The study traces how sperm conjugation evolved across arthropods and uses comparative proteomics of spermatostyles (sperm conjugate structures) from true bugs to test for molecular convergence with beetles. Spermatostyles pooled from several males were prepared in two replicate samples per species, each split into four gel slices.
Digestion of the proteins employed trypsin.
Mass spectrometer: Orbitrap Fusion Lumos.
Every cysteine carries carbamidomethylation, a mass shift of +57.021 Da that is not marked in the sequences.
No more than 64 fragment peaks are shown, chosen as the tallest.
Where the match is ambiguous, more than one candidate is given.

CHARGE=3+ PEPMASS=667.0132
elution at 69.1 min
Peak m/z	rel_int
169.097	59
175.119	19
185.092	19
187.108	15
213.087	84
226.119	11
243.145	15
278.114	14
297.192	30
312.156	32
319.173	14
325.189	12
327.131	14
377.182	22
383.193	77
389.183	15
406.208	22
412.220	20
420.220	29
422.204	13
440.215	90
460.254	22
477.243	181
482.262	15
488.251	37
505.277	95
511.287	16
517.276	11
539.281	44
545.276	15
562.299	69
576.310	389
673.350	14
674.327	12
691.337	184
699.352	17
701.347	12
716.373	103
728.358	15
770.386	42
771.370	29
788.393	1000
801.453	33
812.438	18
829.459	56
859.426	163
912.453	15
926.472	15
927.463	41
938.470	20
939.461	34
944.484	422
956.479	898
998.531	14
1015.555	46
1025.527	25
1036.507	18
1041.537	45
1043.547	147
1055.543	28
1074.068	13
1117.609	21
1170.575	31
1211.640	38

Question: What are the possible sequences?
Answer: KNYVGPGIDVPAPDVGTSGR
P(correct): 0.99

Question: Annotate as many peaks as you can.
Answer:
internal PA: 169.097
y_1: 175.119
internal PD-CO: 185.092
internal PD: 213.087
b_2-NH3: 226.119
b_2: 243.145
internal NY: 278.114
internal DVP: 312.156
y_3: 319.173
internal GPGI: 325.189
internal NYV: 377.182
internal PGID: 383.193
b_3-NH3: 389.183
b_3: 406.208
y_4: 420.220
y_5: 477.243
internal PGIDV: 482.262
b_4-NH3: 488.251
b_4: 505.277
b_5-NH3: 545.276
b_5: 562.299
y_6: 576.310
y_7: 691.337
b_7-NH3: 699.352
b_7: 716.373
y_8-H2O: 770.386
y_8-NH3: 771.370
y_8: 788.393
b_8-NH3: 812.438
b_8: 829.459
y_9: 859.426
b_9-H2O: 926.472
b_9-NH3: 927.463
y_10-H2O: 938.470
y_10-NH3: 939.461
b_9: 944.484
y_10: 956.479
a_10: 1015.555
b_10: 1043.547
y_11: 1055.543
y_12: 1170.575
b_12: 1211.640